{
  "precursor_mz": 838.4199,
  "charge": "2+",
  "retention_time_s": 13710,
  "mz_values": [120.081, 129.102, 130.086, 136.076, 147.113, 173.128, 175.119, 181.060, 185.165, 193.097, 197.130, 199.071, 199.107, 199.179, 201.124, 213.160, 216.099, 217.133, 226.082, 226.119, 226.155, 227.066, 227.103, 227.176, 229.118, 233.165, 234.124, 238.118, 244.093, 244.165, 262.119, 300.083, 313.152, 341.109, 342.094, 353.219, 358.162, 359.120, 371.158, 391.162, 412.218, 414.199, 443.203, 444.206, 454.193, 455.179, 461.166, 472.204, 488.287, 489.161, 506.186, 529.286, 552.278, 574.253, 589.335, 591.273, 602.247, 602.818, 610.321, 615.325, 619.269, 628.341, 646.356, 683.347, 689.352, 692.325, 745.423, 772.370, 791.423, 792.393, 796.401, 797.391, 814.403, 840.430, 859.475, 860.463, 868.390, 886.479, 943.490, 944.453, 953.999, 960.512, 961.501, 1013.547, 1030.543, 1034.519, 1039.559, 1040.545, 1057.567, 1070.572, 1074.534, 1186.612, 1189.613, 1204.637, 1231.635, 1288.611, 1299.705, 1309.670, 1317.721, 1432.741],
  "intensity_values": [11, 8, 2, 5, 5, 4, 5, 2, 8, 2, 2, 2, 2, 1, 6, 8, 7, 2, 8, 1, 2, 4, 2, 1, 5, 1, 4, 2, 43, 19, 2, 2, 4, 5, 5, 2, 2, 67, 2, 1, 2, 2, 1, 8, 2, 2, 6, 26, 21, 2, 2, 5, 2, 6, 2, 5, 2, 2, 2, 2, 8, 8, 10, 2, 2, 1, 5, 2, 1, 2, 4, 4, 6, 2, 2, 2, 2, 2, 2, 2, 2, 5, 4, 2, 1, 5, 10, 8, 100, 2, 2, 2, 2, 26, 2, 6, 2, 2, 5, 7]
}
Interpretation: NEDLFPTNVGTPFPK
Probability: 99%
Not ruled out: none close
Mods: none
Formula: C77H114N18O24
Calculated mass: 1674.8253 Da
Precursor mass error: -0.1 ppm
Bonds covered: 12 of 14
Taxon: Homo sapiens
Precursor neutral mass: 1674.825 Da
Labelled peaks: 147.113 -> y1; 244.165 -> y2; 488.287 -> y4; 589.335 -> y5; 646.356 -> y6; 745.423 -> y7; 859.475 -> y8; 960.512 -> y9; 1057.567 -> y10; 529.286 -> y10 2+; 1204.637 -> y11; 602.818 -> y11 2+; 1317.721 -> y12; 1432.741 -> y13; 244.093 -> b2; 359.120 -> b3; 472.204 -> b4; 619.269 -> b5; 129.102 -> y1-H2O; 130.086 -> y1-NH3; 226.155 -> y2-H2O; 628.341 -> y6-H2O; 943.490 -> y9-NH3; 1039.559 -> y10-H2O; 1040.545 -> y10-NH3; 1186.612 -> y11-H2O; 1299.705 -> y12-H2O; 226.082 -> b2-H2O; 227.066 -> b2-NH3; 341.109 -> b3-H2O; 342.094 -> b3-NH3; 454.193 -> b4-H2O; 455.179 -> b4-NH3; 602.247 -> b5-NH3; 216.099 -> a2; 444.206 -> a4; 591.273 -> a5; 199.107 -> PT internal; 201.124 -> DL-CO internal; 229.118 -> DL internal; 313.152 -> PTN internal; 358.162 -> EDL internal; 412.218 -> PTNV internal; 120.081 -> imm F

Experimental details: Species sampled: Homo sapiens. Conditions of this sample: material: peripheral blood mononuclear cell nuclear extract; treatment: none (nuclear proteome); extract: nuclear extract, FASP digest; method: label-free, SAX fractionation; fraction: SAX pH 8. Fragmented using HCD.